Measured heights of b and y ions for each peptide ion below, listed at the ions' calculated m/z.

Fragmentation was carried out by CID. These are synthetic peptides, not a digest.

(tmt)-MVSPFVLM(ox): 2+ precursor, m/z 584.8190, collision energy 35
(166.05,5) "y1" / (279.14,48) "y2" / (378.21,11) "y3" / (460.28,6) "b2" / (547.31,13) "b3" / (622.33,13) "y5" /
(709.36,4) "y6" / (791.43,23) "b5" / (890.50,100) "b6" / (1003.58,74) "b7"

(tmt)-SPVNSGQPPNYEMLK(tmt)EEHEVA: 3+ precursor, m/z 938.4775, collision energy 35
(317.20,2) "b1" / (414.26,1) "b2" / (455.22,5) "y4" / (513.32,3) "b3" / (584.27,2) "y5" / (627.37,6) "b4" /
(657.85,3) "y9++" / (713.31,3) "y6" / (714.40,5) "b5" / (722.37,1) "y10++" / (771.42,7) "b6" / (803.90,2) "y11++" /
(860.92,7) "y12++" / (899.48,79) "b7" / (909.45,100) "y13++" / (957.98,55) "y14++" / (996.53,1) "b8" / (1022.01,2) "y15++" /
(1050.52,11) "y16++" / (1070.57,7) "y7" / (1094.03,4) "y17++" / (1115.58,10) "b16++" / (1151.05,2) "y18++" / (1180.10,31) "b17++" /
(1183.65,5) "y8" / (1207.63,1) "b10" / (1248.63,7) "b18++" / (1314.69,5) "y9" / (1443.74,3) "y10" / (1499.73,2) "b12" /
(1720.84,2) "y12" / (1817.89,2) "y13" / (1914.95,2) "y14"

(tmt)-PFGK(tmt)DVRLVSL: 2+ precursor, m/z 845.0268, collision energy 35
(474.29,2) "b2" / (502.30,4) "b5++" / (531.31,1) "b3" / (587.39,3) "y5" / (629.89,10) "b7++" / (686.46,100) "y6" /
(735.96,12) "b9++" / (779.48,12) "b10++" / (801.48,4) "y7" / (888.57,3) "b4" / (1003.60,92) "b5" / (1102.67,2) "b6" /
(1215.76,3) "y9" / (1362.83,1) "y10"

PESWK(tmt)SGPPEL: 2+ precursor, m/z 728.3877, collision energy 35
(227.10,6) "b2" / (314.13,7) "b3" / (358.20,14) "y3" / (429.24,2) "b5++" / (455.25,84) "y4" / (472.76,4) "b6++" /
(500.21,5) "b4" / (501.27,5) "b7++" / (512.27,14) "y5" / (549.79,21) "b8++" / (571.82,6) "y8++" / (598.32,9) "b9++" /
(599.30,19) "y6" / (615.34,33) "y9++" / (662.84,100) "b10++" / (679.86,4) "y10++" / (857.47,52) "b5" / (944.50,31) "b6" /
(956.56,19) "y7" / (1001.53,87) "b7" / (1098.58,7) "b8" / (1142.64,7) "y8" / (1229.67,11) "y9" / (1358.72,1) "y10"

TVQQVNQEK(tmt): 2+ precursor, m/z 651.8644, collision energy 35
(201.12,2) "b2" / (329.18,9) "b3" / (374.21,2) "y4++" / (376.28,47) "y1" / (423.75,5) "y5++" / (457.24,11) "b4" /
(487.78,6) "y6++" / (505.32,36) "y2" / (551.81,100) "y7++" / (556.31,46) "b5" / (601.34,4) "y8++" / (633.38,33) "y3" /
(670.35,9) "b6" / (747.42,98) "y4" / (798.41,15) "b7" / (846.49,25) "y5" / (927.45,21) "b8" / (974.55,30) "y6" /
(1102.61,5) "y7"

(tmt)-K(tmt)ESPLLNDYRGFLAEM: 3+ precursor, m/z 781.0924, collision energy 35
(294.22,1) "b1++" / (358.74,9) "b2++" / (402.26,9) "b3++" / (450.78,2) "b4++" / (493.74,11) "y8++" / (507.32,22) "b5++" /
(551.26,4) "y9++" / (563.87,15) "b6++" / (587.43,3) "b1" / (608.28,2) "y10++" / (610.29,1) "y5" / (620.89,8) "b7++" /
(664.82,19) "y11++" / (667.31,1) "y6" / (678.40,100) "b8++" / (716.47,12) "b2" / (721.36,2) "y12++" / (759.93,26) "b9++" /
(769.89,2) "y13++" / (803.50,4) "b3" / (823.41,2) "y7" / (837.98,7) "b10++" / (866.49,2) "b11++" / (940.03,12) "b12++" /
(986.48,43) "y8" / (996.57,19) "b13++" / (1013.64,3) "b5" / (1032.09,27) "b14++" / (1096.61,20) "b15++" / (1101.50,3) "y9" /
(1126.72,2) "b6" / (1215.55,7) "y10" / (1328.63,4) "y11" / (1355.79,4) "b8" / (1538.77,3) "y13" / (1625.80,2) "y14"

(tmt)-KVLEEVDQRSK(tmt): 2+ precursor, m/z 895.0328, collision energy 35
(376.28,6) "y1" / (747.47,1) "y4" / (862.49,100) "y5" / (1413.79,4) "b10"

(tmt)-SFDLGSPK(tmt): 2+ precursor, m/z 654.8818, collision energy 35
(317.20,8) "b1" / (376.28,14) "y1" / (464.27,6) "b2" / (473.33,40) "y2" / (496.78,1) "y7++" / (560.36,10) "y3" /
(579.30,100) "b3" / (617.38,24) "y4" / (692.38,14) "b4" / (730.47,71) "y5" / (749.40,10) "b5" / (836.44,27) "b6" /
(845.49,11) "y6" / (933.49,3) "b7" / (992.56,10) "y7"

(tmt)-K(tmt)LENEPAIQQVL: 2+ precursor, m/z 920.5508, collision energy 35
(585.35,3) "b6++" / (587.43,3) "b1" / (620.87,13) "b7++" / (677.41,19) "b8++" / (700.51,2) "b2" / (741.44,31) "b9++" /
(768.46,8) "y7" / (805.47,100) "b10++" / (829.55,5) "b3" / (855.00,79) "b11++" / (897.50,1) "y8" / (943.60,4) "b4" /
(1072.64,23) "b5" / (1240.73,8) "b7" / (1353.81,19) "b8" / (1481.87,7) "b9"